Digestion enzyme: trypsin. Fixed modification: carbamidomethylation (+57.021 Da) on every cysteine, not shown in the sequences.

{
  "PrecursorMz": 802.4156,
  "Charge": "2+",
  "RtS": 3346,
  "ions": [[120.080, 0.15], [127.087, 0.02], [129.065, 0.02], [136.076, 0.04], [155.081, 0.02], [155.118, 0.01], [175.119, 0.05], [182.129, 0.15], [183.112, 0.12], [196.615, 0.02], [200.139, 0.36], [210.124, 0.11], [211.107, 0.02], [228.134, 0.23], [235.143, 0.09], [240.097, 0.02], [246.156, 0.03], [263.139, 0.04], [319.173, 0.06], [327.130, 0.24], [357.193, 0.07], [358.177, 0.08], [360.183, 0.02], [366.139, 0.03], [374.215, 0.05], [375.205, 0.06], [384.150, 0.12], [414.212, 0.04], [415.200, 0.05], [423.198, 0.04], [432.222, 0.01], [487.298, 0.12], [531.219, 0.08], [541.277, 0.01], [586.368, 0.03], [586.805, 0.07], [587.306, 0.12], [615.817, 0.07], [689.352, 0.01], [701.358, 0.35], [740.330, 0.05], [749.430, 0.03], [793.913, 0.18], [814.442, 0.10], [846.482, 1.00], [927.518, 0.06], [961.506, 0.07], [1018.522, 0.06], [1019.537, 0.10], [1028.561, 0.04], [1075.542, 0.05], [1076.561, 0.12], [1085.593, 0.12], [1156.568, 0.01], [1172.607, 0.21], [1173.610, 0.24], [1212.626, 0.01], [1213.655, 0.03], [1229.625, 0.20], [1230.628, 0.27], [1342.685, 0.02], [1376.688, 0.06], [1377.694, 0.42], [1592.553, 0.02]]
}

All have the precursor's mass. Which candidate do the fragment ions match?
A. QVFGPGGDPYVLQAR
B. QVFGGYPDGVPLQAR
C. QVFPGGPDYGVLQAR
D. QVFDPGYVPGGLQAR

QVFGPGGDPYVLQAR, listed as A. b and y ions matched to peaks: 18 for A, 12 for B, 12 for C and 9 for D.

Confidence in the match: 99%
Labelled peaks: 120.080 (imm. F), 127.087 (internal GP-CO), 136.076 (imm. Y), 155.081 (internal GP), 175.119 (y1+), 200.139 (a2+), 210.124 (b2-H2O+), 211.107 (b2-NH3+), 228.134 (b2+), 235.143 (internal YV-CO), 246.156 (y2+), 263.139 (internal YV), 327.130 (internal PGGD), 357.193 (b3-H2O+), 358.177 (b3-NH3+), 374.215 (y3+), 375.205 (b3+), 414.212 (b4-H2O+), 415.200 (b4-NH3+), 432.222 (b4+), 487.298 (y4+), 586.368 (y5+), 586.805 (y11++), 740.330 (b8-H2O+), 749.430 (y6+), 793.913 (parent-NH3++), 846.482 (y7+), 961.506 (y8+), 1018.522 (y9+), 1075.542 (y10+), 1172.607 (y11+), 1173.610 (y11+ M+1), 1229.625 (y12+), 1230.628 (b12+), 1376.688 (y13+)